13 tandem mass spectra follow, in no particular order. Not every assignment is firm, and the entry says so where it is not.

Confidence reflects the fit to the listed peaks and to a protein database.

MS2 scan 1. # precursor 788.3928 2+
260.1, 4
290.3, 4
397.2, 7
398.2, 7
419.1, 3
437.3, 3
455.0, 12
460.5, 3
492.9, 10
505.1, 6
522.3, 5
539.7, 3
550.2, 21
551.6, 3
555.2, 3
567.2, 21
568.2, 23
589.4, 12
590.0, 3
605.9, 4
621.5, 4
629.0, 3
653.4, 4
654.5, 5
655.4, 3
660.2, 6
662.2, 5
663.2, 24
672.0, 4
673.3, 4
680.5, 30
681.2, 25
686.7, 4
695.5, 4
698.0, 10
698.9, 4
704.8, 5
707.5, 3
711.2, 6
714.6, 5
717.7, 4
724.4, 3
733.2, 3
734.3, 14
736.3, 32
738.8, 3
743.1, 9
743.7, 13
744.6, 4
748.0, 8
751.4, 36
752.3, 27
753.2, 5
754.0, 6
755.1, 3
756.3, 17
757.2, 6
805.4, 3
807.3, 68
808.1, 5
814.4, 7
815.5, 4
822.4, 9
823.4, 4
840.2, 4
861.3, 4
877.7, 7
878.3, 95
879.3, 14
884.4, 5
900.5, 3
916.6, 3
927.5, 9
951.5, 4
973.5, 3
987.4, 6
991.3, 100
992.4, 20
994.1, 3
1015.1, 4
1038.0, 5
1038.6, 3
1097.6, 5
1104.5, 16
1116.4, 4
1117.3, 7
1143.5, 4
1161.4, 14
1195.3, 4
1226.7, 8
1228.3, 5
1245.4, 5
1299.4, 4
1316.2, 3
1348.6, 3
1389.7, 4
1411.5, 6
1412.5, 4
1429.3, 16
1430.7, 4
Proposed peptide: GEGGNGLLAAM[+15.9949]EEAIK, 0.99
Modified residues: oxidation on M11 | Species: Mus musculus | Measured neutral mass: 1574.771 Da
Peak assignments: 260.1 y2; 589.4 y5; 736.3 y6; 807.3 y7; 878.3 y8; 991.3 y9; 1104.5 y10; 1161.4 y11; 1389.7 y14; 840.2 b10; 987.4 b11; 1116.4 b12; 1245.4 b13; 861.3 y8-NH3; 1143.5 y11-H2O; 455.0 b6-NH3; 567.2 b7-H2O; 568.2 b7-NH3; 822.4 b10-H2O; 1299.4 b14-NH3; 1411.5 b15-H2O; 808.1 y7 M+1; 879.3 y8 M+1; 992.4 y9 M+1

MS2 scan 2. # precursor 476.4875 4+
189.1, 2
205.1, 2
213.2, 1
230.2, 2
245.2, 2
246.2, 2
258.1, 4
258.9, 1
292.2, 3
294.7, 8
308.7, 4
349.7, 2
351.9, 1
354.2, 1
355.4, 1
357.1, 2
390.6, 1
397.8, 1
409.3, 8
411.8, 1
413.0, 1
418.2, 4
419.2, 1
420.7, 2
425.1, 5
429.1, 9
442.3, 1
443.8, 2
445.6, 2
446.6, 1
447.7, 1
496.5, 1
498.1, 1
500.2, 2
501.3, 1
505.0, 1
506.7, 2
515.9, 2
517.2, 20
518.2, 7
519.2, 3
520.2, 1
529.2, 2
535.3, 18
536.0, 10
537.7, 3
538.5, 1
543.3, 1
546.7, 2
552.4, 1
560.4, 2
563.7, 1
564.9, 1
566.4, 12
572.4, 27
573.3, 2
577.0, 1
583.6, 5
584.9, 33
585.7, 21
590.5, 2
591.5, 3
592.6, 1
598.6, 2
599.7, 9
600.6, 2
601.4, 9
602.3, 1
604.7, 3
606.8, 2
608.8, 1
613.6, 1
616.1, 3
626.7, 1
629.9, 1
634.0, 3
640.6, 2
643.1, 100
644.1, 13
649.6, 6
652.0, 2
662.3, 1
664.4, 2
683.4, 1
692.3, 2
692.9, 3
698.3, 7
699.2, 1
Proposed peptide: TSSDTAKVTNSLDSSPHR, 0.99
Modified residues: none | Species: Mus musculus | Measured neutral mass: 1901.921 Da
Peak assignments: 409.3 y3; 583.6 y5; 698.3 y6; 572.4 y16^3; 601.4 y17^3; 535.3 a6; 566.4 y5-NH3 or y16-H2O^3; 699.2 y6 M+1

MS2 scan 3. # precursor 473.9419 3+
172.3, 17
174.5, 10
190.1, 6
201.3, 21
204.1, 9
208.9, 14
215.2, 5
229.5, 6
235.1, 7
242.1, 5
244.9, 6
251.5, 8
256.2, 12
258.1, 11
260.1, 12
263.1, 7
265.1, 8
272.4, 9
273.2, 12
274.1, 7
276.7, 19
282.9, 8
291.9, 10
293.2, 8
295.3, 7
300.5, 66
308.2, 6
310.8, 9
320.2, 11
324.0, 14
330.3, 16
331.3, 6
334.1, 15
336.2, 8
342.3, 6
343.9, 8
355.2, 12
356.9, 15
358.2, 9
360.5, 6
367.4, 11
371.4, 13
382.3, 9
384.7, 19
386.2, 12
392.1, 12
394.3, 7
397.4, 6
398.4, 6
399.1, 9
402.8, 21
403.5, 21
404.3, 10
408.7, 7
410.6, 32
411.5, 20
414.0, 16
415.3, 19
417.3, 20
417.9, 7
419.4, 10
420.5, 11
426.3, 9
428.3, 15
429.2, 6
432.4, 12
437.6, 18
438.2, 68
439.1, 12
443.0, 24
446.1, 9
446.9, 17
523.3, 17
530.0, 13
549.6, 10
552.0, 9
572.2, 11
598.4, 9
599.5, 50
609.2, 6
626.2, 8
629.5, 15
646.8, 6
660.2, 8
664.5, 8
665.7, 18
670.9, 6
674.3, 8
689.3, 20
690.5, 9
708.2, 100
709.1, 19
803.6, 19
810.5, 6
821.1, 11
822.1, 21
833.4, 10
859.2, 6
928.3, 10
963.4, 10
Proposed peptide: YLC[+57.0215]TAVLPLLTR, 0.90
Modified residues: carbamidomethylation on C3 | Species: Mus musculus | Measured neutral mass: 1418.804 Da
Peak assignments: 599.5 y5; 300.5 y5^2; 356.9 y6^2; 609.2 b5; 708.2 b6; 709.1 b6 M+1

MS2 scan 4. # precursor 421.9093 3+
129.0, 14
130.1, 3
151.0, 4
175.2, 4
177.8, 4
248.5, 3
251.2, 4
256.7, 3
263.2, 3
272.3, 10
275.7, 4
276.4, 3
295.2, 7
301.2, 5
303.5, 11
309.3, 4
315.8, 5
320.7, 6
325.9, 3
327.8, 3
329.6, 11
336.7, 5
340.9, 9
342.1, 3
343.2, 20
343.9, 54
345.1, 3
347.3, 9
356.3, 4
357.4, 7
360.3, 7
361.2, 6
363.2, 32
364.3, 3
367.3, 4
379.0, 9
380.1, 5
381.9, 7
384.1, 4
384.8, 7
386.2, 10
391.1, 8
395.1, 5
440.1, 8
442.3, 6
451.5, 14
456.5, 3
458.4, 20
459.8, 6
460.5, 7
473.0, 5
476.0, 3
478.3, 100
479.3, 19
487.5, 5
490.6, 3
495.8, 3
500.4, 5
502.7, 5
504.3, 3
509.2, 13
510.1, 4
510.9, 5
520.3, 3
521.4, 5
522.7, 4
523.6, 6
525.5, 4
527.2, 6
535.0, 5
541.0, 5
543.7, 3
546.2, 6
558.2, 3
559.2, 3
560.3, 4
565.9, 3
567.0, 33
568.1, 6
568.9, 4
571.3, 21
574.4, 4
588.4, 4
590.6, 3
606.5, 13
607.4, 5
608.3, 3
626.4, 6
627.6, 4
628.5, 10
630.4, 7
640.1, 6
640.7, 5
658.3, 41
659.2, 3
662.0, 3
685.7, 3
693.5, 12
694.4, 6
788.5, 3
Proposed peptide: SRLTISKDTSR, 0.99
Modified residues: none | Species: Mus musculus | Measured neutral mass: 1262.706 Da
Peak assignments: 175.2 y1; 363.2 y3; 478.3 y4; 606.5 y5; 693.5 y6; 347.3 y6^2; 357.4 b3; 458.4 b4; 571.3 b5; 658.3 b6; 451.5 b8^2; 303.5 y8^3 or y5^2; 364.3 y3 M+1; 479.3 y4 M+1; 607.4 y5 M+1; 659.2 b6 M+1; 694.4 y6 M+1

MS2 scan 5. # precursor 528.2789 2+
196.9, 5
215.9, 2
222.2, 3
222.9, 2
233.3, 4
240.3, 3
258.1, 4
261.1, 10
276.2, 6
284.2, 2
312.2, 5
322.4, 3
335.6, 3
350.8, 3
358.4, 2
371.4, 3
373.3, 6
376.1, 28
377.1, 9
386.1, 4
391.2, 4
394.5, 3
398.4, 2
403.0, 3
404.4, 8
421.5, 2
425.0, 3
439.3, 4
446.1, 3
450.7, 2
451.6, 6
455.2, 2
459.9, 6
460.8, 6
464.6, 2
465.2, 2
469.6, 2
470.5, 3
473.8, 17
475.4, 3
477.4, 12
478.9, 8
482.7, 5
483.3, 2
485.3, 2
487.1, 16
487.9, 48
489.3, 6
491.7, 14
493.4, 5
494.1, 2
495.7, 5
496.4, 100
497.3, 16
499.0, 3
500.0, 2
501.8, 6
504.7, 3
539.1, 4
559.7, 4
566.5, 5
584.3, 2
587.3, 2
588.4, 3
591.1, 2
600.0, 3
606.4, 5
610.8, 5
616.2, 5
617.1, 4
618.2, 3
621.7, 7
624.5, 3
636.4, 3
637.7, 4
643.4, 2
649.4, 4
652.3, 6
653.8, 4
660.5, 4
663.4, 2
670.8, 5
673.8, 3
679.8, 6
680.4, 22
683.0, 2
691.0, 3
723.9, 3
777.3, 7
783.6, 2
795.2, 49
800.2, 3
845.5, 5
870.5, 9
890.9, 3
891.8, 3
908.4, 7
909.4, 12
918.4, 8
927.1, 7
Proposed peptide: M[+15.9949]LDYLKEK, 0.99
Modified residues: oxidation on M1 | Measured neutral mass: 1054.543 Da
Peak assignments: 276.2 y2; 680.4 y5; 795.2 y6; 261.1 b2; 376.1 b3; 539.1 b4; 652.3 b5; 909.4 b7; 258.1 y2-H2O; 663.4 y5-NH3; 377.1 b3 M+1

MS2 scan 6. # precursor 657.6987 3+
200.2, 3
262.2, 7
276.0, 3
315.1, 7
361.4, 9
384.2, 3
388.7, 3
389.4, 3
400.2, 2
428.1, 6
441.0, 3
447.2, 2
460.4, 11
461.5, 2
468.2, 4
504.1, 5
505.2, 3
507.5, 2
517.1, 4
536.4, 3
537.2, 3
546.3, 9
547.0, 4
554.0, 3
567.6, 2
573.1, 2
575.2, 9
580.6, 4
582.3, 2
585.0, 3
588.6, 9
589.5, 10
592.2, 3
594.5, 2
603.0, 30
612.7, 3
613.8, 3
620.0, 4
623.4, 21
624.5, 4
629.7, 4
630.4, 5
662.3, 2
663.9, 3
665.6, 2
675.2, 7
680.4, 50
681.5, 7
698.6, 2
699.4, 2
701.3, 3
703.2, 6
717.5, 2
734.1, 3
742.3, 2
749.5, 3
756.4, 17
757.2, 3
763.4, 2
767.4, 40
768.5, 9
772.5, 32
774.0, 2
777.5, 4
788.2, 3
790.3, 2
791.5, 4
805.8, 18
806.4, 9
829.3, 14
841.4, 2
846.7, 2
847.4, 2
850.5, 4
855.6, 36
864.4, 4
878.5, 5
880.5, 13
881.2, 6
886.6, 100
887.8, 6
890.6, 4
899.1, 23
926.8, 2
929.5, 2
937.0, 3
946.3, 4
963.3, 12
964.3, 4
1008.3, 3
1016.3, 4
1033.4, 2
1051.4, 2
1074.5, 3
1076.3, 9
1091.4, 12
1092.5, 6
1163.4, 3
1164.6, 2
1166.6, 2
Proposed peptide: AQDIFKFLQISGYVVSR, 0.99
Modified residues: none | Species: Mus musculus | Measured neutral mass: 1970.074 Da
Peak assignments: 262.2 y2; 361.4 y3; 460.4 y4; 623.4 y5; 680.4 y6; 767.4 y7; 880.5 y8; 772.5 y13^2; 829.3 y14^2; 886.6 y15^2; 200.2 b2; 315.1 b3; 575.2 b5; 703.2 b6; 850.5 b7; 963.3 b8; 1091.4 b9; 546.3 b9^2; 603.0 b10^2; 756.4 b13^2; 805.8 b14^2; 855.6 b15^2; 899.1 b16^2; 461.5 y4 M+1; 624.5 y5 M+1; 681.5 y6 M+1; 768.5 y7 M+1; 964.3 b8 M+1; 1092.5 b9 M+1

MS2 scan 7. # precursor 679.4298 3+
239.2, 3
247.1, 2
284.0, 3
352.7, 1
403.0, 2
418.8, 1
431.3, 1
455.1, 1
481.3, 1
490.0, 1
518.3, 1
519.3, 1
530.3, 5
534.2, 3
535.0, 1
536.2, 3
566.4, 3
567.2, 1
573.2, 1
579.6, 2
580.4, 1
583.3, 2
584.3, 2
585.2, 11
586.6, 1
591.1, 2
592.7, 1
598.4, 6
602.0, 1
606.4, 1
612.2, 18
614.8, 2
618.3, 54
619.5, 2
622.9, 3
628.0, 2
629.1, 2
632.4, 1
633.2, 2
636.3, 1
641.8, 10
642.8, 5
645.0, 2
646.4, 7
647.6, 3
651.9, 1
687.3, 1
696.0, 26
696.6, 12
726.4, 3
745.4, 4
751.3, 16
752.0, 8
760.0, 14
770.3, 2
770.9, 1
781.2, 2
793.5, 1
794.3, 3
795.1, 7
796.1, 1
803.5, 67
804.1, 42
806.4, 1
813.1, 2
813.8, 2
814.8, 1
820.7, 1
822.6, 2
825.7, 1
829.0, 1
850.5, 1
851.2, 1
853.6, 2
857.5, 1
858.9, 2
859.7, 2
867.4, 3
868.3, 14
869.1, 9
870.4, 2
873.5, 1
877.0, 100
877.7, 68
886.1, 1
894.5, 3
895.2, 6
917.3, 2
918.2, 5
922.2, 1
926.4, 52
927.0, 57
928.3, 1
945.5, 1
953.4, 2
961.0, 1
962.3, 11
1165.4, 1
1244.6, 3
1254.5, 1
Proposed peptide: LAVFSQPIINKVKPQLLK, 0.99
Modified residues: none | Species: Mus musculus | Measured neutral mass: 2035.268 Da
Peak assignments: 598.4 y5; 696.0 y12^2; 803.5 y14^2; 536.2 y14^3; 877.0 y15^2; 585.2 y15^3; 927.0 y16^2; 618.3 y16^3; 962.3 y17^2; 641.8 y17^3; 284.0 b3; 646.4 b6; 868.3 y15-H2O^2; 612.2 y16-H2O^3

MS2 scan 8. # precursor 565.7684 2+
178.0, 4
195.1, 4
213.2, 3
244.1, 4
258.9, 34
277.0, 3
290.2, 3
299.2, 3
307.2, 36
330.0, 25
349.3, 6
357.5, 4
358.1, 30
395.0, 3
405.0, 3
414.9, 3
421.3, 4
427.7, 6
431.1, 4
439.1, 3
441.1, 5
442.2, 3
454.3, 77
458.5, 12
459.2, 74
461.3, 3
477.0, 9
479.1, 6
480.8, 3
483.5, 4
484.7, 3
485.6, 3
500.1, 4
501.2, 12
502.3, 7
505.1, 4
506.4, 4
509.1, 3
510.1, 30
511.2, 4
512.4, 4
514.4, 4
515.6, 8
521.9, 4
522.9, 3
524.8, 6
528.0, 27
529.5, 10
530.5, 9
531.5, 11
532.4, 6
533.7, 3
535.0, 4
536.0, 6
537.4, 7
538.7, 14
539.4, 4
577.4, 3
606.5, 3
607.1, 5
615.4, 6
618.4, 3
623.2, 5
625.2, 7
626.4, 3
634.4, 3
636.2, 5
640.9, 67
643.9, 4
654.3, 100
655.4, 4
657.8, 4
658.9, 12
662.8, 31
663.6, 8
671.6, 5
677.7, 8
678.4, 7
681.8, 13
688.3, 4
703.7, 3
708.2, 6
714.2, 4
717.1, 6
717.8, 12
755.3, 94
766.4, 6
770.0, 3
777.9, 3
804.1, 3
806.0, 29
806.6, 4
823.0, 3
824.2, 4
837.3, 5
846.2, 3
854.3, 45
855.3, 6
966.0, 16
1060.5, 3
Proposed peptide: EM[+15.9949]VTSLFC[+57.0215]K, 0.99
Modified residues: oxidation on M2 and carbamidomethylation on C8 | Species: Mus musculus | Measured neutral mass: 1129.522 Da
Peak assignments: 307.2 y2; 454.3 y3; 654.3 y5; 755.3 y6; 854.3 y7; 501.2 y8^2; 277.0 b2; 477.0 b4; 258.9 b2-H2O; 358.1 b3-H2O; 459.2 b4-H2O; 655.4 y5 M+1; 855.3 y7 M+1

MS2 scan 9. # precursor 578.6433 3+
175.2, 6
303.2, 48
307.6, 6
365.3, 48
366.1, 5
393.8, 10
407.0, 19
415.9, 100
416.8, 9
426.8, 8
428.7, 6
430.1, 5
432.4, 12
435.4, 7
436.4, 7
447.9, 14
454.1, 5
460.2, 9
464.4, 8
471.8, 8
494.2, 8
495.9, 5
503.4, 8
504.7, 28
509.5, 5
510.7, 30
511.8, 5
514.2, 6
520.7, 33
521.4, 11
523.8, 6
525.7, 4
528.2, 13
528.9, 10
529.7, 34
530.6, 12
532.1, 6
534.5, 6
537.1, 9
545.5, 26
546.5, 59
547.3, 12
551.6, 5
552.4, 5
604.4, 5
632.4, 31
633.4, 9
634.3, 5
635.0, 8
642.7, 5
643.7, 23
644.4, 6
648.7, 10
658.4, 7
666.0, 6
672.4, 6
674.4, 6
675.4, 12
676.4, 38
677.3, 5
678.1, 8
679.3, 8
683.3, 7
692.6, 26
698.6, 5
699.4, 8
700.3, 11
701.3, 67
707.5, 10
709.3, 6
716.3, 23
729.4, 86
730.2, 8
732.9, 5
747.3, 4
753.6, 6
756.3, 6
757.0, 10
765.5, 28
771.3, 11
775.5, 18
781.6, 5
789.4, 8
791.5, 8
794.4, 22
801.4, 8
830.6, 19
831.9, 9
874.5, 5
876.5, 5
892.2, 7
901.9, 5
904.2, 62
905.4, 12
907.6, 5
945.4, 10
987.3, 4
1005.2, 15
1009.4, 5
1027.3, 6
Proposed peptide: GFKDLDLDTPSIEKR, 0.99
Modified residues: none | Species: Mus musculus | Measured neutral mass: 1732.908 Da
Peak assignments: 175.2 y1; 303.2 y2; 432.4 y3; 545.5 y4; 632.4 y5; 729.4 y6; 365.3 y6^2; 830.6 y7; 415.9 y7^2; 945.4 y8; 529.7 y9^2; 701.3 y12^2; 765.5 y13^2; 510.7 y13^3; 676.4 b6; 789.4 b7; 904.2 b8; 503.4 b9^2; 716.3 b13^2; 528.2 y4-NH3; 658.4 b6-H2O; 707.5 b13-H2O^2; 633.4 y5 M+1; 677.3 b6 M+1; 730.2 y6 M+1; 905.4 b8 M+1

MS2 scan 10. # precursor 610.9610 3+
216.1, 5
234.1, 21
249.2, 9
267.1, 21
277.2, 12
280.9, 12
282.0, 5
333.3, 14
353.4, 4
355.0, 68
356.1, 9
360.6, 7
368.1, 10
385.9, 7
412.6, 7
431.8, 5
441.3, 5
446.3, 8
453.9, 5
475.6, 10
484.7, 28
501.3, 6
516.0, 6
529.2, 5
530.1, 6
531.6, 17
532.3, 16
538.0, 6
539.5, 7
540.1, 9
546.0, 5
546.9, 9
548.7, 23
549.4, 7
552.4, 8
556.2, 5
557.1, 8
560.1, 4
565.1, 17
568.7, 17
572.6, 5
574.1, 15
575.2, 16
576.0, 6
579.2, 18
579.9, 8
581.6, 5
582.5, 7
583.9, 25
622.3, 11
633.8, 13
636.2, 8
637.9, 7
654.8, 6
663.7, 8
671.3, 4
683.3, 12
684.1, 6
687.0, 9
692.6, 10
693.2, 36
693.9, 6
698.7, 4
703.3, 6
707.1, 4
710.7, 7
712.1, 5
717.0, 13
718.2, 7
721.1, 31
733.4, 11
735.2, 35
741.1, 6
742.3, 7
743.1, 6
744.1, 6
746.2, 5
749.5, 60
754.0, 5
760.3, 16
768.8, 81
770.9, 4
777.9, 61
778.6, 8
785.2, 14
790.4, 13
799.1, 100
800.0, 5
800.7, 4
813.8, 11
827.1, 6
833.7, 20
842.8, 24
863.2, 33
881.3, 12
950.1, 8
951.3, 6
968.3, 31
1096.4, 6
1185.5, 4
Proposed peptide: YLAGC[+57.0215]GLQSC[+57.0215]QM[+15.9949]LVSK, 0.99
Modified residues: carbamidomethylation on C5, carbamidomethylation on C10 and oxidation on M12 | Species: Mus musculus | Measured neutral mass: 1829.861 Da
Peak assignments: 234.1 y2; 446.3 y4; 721.1 y6; 881.3 y7; 968.3 y8; 484.7 y8^2; 1096.4 y9; 548.7 y9^2; 633.8 y11^2; 742.3 y13^2; 777.9 y14^2; 277.2 b2; 565.1 b5; 622.3 b6; 735.2 b7; 863.2 b8; 693.2 b12^2; 749.5 b13^2; 799.1 b14^2; 842.8 b15^2; 216.1 y2-H2O; 575.2 y5-H2O; 703.3 y6-H2O; 733.4 y13-H2O^2; 768.8 y14-H2O^2; 790.4 b14-H2O^2; 833.7 b15-H2O^2; 475.6 b9^2 or y8-H2O^2; 576.0 y5-H2O M+1

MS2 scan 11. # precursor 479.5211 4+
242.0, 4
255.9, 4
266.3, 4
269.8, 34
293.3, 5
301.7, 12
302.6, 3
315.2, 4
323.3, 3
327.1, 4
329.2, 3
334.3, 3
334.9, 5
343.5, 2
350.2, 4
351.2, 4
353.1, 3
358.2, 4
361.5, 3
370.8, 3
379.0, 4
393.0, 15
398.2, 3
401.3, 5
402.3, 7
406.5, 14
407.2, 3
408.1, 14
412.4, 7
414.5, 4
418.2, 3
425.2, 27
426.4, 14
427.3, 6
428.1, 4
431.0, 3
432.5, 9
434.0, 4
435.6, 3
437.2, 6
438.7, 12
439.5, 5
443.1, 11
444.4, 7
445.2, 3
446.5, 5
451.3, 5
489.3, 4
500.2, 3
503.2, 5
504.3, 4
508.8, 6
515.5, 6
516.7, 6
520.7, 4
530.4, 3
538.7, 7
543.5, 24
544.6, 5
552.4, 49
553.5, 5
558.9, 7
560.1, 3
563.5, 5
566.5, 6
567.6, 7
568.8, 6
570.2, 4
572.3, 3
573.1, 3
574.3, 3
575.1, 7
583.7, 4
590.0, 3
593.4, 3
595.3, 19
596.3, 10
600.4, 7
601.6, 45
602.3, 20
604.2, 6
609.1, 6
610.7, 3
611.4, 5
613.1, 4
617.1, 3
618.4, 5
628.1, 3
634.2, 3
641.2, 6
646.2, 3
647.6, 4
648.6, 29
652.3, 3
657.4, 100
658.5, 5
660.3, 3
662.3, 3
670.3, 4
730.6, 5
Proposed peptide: IKNVM[+15.9949]PLSAGLFKSEHK, 0.99
Modified residues: oxidation on M5 | Species: Mus musculus | Measured neutral mass: 1914.055 Da
Peak assignments: 552.4 y10^2; 657.4 y12^2; 438.7 y12^3; 601.6 y16^3; 602.3 b5; 301.7 b5^2; 543.5 y10-H2O^2; 648.6 y12-H2O^2; 406.5 y11^3 or b7^2

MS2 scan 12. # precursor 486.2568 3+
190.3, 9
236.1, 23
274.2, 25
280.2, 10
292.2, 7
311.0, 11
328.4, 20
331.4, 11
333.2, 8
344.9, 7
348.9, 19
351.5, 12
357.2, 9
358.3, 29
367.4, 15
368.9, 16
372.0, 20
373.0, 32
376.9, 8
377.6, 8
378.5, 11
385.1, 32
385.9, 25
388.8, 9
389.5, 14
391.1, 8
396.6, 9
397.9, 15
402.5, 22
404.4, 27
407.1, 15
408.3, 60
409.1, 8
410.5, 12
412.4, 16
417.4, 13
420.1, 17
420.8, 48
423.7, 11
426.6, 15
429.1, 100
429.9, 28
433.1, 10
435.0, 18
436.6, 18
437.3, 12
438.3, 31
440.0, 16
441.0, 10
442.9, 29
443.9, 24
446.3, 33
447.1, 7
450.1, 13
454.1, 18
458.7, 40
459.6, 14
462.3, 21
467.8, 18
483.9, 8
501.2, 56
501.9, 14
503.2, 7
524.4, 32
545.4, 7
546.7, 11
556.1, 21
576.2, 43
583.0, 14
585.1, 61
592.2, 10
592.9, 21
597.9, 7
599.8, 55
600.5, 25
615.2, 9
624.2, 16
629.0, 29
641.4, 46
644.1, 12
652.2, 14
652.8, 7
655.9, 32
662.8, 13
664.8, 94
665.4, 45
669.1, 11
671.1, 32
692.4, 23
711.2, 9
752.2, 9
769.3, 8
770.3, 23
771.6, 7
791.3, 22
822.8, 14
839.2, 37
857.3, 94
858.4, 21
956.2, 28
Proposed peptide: KAAMVVSEEDHLK, 0.98
Modified residues: none | Species: Mus musculus | Measured neutral mass: 1455.749 Da
Peak assignments: 641.4 y5; 770.3 y6; 857.3 y7; 429.1 y7^2; 664.8 y12^2; 501.2 b5; 655.9 b12^2; 858.4 y7 M+1

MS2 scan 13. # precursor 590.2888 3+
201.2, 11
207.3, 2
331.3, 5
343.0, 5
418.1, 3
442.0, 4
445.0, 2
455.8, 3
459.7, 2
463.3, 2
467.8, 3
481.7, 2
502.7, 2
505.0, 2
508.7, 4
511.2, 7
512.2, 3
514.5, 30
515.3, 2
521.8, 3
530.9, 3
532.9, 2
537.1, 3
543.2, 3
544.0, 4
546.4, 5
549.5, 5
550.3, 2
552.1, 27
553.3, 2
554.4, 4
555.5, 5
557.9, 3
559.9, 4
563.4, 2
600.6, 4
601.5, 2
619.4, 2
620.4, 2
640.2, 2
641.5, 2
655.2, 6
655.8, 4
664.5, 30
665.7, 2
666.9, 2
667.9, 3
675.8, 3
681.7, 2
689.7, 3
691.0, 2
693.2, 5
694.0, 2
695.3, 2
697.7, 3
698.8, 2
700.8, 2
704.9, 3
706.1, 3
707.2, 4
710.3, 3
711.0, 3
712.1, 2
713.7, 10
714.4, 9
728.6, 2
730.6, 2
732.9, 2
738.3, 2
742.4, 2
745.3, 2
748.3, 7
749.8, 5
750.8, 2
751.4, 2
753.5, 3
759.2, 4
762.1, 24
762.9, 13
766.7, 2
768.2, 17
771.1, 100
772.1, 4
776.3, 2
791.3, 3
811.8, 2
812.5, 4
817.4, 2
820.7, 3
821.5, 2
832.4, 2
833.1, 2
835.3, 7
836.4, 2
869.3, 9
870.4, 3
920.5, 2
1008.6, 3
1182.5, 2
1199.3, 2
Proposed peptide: SPGPHQGSWSSSRSPSK, 0.65 or VRC[+57.0215]FFRNENQSPSK, 0.20
The evidence is split between these peptides.
Measured neutral mass: 1767.845 Da
Peak assignments (best match): 835.3 y8; 467.8 b9^2; 768.2 b15^2; 836.4 y8 M+1

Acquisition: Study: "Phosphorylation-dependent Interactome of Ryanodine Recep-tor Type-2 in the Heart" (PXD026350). Source organism: Mus musculus. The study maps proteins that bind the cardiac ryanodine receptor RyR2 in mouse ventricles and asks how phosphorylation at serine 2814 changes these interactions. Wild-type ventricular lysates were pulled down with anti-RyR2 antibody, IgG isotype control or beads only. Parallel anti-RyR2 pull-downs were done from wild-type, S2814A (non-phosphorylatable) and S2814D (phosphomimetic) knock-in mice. Ventricular lysates immunoprecipitated (anti-RyR2, IgG or beads only) on Protein G agarose, SDS-PAGE, lanes cut into 10 slices, in-gel digestion; nanoLC-MS/MS on LTQ Orbitrap Discovery; MaxQuant LFQ and Proteome Discoverer PSM counts. Enzymatic digestion was performed using trypsin. Spectra from LTQ Orbitrap Discovery, fragmentation method CID. Expect fragment mass errors of up to 0.5 m/z.